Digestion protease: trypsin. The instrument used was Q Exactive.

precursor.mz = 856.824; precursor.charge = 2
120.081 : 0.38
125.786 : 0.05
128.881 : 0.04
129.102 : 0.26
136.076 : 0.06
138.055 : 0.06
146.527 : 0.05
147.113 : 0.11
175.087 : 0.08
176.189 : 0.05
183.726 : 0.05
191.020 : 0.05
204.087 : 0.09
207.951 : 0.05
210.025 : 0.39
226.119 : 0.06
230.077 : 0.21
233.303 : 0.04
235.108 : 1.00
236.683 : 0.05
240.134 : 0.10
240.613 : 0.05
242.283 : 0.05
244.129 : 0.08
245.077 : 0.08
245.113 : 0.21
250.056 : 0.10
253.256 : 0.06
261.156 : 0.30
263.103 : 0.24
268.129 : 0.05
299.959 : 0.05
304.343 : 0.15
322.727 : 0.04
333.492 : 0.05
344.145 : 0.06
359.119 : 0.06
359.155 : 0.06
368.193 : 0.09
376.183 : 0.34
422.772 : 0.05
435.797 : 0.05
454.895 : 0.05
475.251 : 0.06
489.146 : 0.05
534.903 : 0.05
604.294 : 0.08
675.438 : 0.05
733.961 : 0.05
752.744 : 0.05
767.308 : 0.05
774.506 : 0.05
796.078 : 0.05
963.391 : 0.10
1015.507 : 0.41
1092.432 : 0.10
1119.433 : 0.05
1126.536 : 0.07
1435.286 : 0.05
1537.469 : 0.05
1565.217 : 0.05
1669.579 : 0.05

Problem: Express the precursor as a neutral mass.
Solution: By the relation M = (m/z − 1.00728) × 2, M is 1711.633 Da.

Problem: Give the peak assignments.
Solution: 147.11 -> y1+ +K, 261.16 -> y2+ +N, 376.18 -> y3+ +D, 475.25 -> y4+ +V, 604.29 -> y5+ +E, 963.39 -> y8+ +DED, 1092.43 -> y9+ +E, 263.10 -> b2+ +DF, 129.10 -> y1-H2O+, 244.13 -> y2-NH3+, 359.16 -> y3-NH3+, 235.11 -> a2+, 230.08 -> int ND, 245.08 -> int DE, 344.15 -> int DEV, 359.12 -> int NDE, 489.15 -> int DEED, 120.08 -> imm(F)

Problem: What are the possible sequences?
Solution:
1. DFNDEEDEDEVDNK (firm)

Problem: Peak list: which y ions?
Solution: y1, y2, y3, y4, y5, y8 and y9.